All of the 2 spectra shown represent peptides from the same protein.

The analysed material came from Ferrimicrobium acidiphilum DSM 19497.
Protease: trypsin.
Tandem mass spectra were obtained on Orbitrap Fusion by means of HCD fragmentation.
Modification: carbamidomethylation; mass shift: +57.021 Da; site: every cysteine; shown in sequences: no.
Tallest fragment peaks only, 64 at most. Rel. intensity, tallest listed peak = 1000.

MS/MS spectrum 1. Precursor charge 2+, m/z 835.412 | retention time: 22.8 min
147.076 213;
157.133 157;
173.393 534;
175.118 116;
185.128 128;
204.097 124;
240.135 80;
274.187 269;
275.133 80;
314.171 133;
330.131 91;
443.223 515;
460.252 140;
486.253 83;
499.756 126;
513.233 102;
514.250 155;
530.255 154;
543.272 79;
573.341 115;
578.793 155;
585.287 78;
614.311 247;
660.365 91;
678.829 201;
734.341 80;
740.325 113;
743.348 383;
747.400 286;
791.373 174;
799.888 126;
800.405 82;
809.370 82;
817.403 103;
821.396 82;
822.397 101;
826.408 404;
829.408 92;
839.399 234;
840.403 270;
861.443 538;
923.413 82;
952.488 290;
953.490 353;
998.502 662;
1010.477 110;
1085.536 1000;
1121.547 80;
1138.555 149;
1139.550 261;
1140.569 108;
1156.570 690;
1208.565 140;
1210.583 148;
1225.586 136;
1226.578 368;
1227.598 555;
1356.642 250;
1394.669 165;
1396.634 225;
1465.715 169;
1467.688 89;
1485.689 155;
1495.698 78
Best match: ALEEAASHNSSIGEVR
Confidence in the match: 99%
Fragment assignments: 157.13 a2+; 175.12 y1+; 185.13 b2+; 274.19 y2+; 314.17 b3+; 330.13 internal-EEA; 443.22 y4-NH3+; 460.25 y4+; 486.25 a5+; 499.76 y9++; 514.25 b5+; 543.27 y10++; 573.34 y5+; 578.79 y11++; 585.29 b6+; 614.31 y12++; 660.37 y6+; 678.83 y13++; 734.34 y14-H2O++; 743.35 y14++; 747.40 y7+; 791.37 b8-H2O+; 799.89 y15++; 809.37 b8+; 826.41 prec-H2O++; 861.44 y8+; 923.41 b9+; 998.50 y9+; 1085.54 y10+; 1138.56 y11-H2O+; 1139.55 y11-NH3+; 1156.57 y11+; 1210.58 b12+; 1227.60 y12+; 1356.64 y13+; 1396.63 b14+; 1467.69 y14-H2O+; 1485.69 y14+; 1495.70 b15+

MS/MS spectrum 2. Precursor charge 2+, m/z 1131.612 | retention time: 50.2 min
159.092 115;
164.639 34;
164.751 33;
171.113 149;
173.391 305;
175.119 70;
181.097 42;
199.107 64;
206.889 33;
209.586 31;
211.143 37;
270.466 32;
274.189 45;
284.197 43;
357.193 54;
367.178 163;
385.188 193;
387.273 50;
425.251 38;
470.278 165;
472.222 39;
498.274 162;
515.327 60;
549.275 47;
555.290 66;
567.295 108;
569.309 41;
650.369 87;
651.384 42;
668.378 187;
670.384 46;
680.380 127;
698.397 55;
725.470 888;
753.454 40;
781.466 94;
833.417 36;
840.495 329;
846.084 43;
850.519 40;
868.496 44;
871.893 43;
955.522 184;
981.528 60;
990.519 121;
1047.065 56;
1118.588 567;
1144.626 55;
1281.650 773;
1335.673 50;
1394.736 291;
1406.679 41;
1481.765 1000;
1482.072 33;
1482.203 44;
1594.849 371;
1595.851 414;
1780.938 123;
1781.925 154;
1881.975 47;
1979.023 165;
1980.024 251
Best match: AVLPTWISLYYDDPIQIVR
Confidence in the match: 99%
Fragment assignments: 159.09 W immonium; 171.11 b2+; 175.12 y1+; 181.10 internal-PT-H2O; 199.11 internal-PT; 211.14 internal-LP; 274.19 y2+; 284.20 b3+; 367.18 internal-PTW-H2O; 385.19 internal-PTW; 387.27 y3+; 498.27 internal-LPTW; 515.33 y4+; 650.37 b6-H2O+; 668.38 b6+; 725.47 y6+; 781.47 b7+; 840.50 y7+; 868.50 b8+; 955.52 y8+; 1118.59 y9+; 1281.65 y10+; 1394.74 y11+; 1481.77 y12+; 1594.85 y13+; 1595.85 y13+ M+1; 1780.94 y14+; 1881.98 y15+; 1979.02 y16+; 1980.02 y16+ M+1

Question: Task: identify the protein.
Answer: alanine--glyoxylate transaminase (davT2, A0A0D8FY66).

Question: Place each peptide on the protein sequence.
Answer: AVLPTWISLYYDDPIQIVR (11-29), ALEEAASHNSSIGEVR (337-352).

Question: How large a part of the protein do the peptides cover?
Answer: Together they cover 35 out of 428 residues (8%).